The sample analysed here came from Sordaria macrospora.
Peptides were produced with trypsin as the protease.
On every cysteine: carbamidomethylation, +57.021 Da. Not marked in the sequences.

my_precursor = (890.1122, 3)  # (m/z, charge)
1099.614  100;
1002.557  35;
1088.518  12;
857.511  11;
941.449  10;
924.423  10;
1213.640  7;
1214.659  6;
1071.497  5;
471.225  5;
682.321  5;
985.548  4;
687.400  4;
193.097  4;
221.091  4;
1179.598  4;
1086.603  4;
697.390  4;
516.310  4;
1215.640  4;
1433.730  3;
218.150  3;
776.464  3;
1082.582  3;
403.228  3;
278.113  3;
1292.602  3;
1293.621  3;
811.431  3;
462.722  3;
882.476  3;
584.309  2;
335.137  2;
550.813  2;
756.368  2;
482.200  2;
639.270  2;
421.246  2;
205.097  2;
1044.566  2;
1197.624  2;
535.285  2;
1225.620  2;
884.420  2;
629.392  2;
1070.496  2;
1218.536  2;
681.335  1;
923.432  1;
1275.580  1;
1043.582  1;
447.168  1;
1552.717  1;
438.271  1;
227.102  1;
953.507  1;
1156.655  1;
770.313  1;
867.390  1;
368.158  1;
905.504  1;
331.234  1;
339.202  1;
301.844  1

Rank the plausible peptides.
{"QPIVNM(ox)GQGFFGYNPPEFILNAAK": "near certain"}

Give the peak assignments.
1099.614 y(10), 1002.557 y(9), 1088.518 b(10), 941.449 b(9), 924.423 b(9)-NH3, 1213.640 y(11), 1071.497 b(10)-NH3, 471.225 internal-PPEF, 682.321 b(6)-NH3, 985.548 y(9)-NH3, 193.097 internal-GY-CO, 221.091 internal-GY, 697.390 internal-PPEFIL, 516.310 y(5), 1433.730 y(13), 218.150 y(2), 776.464 y(7), 1082.582 y(10)-NH3, 403.228 y(4), 278.113 internal-YN, 1292.602 b(12), 584.309 internal-PPEFI, 756.368 b(7), 482.200 internal-FGYN, 421.246 b(4)-NH3, 205.097 internal-GF, 535.285 b(5)-NH3, 884.420 b(8), 629.392 y(6), 1070.496 b(10)-H2O, 681.335 b(6)-H2O, 923.432 b(9)-H2O, 1275.580 b(12)-NH3, 438.271 b(4), 227.102 internal-PE, 867.390 b(8)-NH3, 368.158 internal-FGY, 905.504 y(8), 339.202 b(3)

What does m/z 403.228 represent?
Identity of m/z 403.228: y(4) - the last 4 residues (NAAK), charge 1+.

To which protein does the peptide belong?
Aminotransferase class I/classII large domain-containing protein (SMACR_04085, A0A8S8ZGY7), residues 75 to 98.